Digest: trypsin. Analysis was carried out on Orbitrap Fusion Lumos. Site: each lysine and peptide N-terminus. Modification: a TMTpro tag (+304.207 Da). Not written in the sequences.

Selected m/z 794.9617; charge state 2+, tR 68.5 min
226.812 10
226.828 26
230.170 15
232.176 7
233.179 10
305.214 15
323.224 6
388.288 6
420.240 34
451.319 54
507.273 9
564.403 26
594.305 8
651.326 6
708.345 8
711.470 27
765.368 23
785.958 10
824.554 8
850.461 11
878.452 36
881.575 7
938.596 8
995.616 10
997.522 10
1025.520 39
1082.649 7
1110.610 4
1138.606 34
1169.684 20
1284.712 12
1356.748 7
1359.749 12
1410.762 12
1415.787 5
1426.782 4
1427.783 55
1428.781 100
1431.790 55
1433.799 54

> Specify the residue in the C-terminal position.
It is lysine (K).

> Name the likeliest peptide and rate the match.
DSSGGGLFLK
Confidence: 0.99

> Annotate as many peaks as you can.
y1	451.32
y2	564.40
y3	711.47
y4	824.55
y5	881.58
y6	938.60
y7	995.62
y8	1082.65
y9	1169.68
b1	420.24
b2	507.27
b3	594.31
b4	651.33
b5	708.35
b6	765.37
b7	878.45
b8	1025.52
b9	1138.61
a7	850.46
a8	997.52
a9	1110.61
parent-H2O²⁺	785.96
cleaved tag	305.21

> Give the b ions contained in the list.
b1, b2, b3, b4, b5, b6, b7, b8 and b9.

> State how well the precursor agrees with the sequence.
The computed m/z is 794.9632; the error is therefore -1.8 ppm.

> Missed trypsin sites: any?
The peptide contains none.